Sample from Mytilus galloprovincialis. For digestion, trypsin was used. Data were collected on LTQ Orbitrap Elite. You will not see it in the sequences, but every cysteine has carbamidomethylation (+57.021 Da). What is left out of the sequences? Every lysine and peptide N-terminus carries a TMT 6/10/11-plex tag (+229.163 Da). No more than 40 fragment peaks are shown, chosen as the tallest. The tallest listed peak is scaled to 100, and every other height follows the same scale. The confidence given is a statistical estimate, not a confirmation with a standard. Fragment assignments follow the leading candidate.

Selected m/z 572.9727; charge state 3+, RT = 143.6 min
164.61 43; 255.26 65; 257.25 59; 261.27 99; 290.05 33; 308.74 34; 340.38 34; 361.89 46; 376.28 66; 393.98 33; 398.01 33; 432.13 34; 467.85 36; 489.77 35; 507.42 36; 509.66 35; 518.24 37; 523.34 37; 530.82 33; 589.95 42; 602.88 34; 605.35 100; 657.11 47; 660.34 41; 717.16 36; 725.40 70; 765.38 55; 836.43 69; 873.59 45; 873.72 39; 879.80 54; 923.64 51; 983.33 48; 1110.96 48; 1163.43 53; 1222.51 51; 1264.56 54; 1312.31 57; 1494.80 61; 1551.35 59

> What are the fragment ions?
376.28 y1
523.34 y2
725.40 y4
605.35 b3
765.38 b4
836.43 y5-NH3

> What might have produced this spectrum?
FVECVQDSFK (99%)

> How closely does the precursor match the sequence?
The m/z should be 572.9726 in theory, so the error is +0.3 ppm.

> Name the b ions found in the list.
b3 and b4.

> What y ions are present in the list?
y1, y2 and y4.